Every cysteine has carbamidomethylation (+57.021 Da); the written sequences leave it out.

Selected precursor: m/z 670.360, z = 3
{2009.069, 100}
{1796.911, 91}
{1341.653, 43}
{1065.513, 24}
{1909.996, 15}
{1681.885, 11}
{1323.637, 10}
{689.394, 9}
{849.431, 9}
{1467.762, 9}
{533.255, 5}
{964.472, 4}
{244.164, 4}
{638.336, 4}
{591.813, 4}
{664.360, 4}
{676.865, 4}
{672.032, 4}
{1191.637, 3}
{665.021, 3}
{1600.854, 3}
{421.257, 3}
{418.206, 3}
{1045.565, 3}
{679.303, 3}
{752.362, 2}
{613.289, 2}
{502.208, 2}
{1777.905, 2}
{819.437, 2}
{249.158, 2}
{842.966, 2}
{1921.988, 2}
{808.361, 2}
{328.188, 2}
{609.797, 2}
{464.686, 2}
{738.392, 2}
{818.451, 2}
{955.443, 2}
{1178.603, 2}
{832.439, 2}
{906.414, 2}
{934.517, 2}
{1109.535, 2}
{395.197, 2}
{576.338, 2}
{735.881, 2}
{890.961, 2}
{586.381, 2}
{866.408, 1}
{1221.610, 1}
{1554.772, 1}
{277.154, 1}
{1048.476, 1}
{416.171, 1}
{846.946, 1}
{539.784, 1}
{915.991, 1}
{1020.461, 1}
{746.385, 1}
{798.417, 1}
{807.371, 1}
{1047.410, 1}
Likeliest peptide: VIDK[+86.0368]DGIHNLENIAFPK [high, 90%]
Modifications: hydroxyisobutyrylation on K4 | Chemical formula: C91H145N23O28 | Intensity explained: 60% | Bond coverage: 11 of 16 | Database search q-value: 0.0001 | Protein: Proteasome subunit beta type-2 (Psmb2, Q9R1P3) | Location: 182-198 | Organism: Mus musculus | Neutral mass: 2008.058 Da
Identified fragments:
- 244.164: y2
- 328.188: b3
- 539.784: b9++
- 591.813: y10++
- 664.360: parent-H2O+++
- 676.865: y12++
- 689.394: y6
- 818.451: y7
- 832.439: y14-H2O++
- 1045.565: y9
- 1191.637: b10
- 1467.762: y13
- 1600.854: b14-H2O
- 1681.885: y14
- 1796.911: y15
- 1909.996: y16
- 2009.069: parent

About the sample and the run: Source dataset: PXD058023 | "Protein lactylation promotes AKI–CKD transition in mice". Taxon: Mus musculus. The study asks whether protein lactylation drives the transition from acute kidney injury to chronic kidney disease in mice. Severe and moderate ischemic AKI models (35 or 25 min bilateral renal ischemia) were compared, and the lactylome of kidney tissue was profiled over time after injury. Sample conditions: material: kidney. The protease here was trypsin. Recorded on timsTOF Pro. Fragments with a clear isotope pattern were recalculated as singly charged ions.